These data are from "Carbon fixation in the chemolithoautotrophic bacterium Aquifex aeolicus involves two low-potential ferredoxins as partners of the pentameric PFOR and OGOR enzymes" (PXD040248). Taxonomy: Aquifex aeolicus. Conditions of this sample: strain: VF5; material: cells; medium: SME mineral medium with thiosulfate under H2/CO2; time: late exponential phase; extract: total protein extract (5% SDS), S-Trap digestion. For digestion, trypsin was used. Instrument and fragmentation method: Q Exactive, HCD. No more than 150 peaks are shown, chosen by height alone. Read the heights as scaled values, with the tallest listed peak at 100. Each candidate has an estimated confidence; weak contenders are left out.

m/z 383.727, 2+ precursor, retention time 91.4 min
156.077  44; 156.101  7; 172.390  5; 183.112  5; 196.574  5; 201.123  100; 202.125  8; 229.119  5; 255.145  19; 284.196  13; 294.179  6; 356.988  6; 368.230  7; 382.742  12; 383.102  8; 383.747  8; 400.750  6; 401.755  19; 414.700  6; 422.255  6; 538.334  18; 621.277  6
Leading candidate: DIGLIVH
Confidence: probable, 95%
Modified residues: none
Calculated monoisotopic mass: 765.4385 Da
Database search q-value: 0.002
Protein match: 2-amino-3,7-dideoxy-D-threo-hept-6-ulosonate synthase (aroA', O67506)
Protein positions: 72-78
Neutral mass: 765.439 Da
Marked peaks:
156.077 y1
255.145 y2
368.230 y3
538.334 y5
229.119 b2
201.123 a2
284.196 internal IGL
202.125 a2 isotope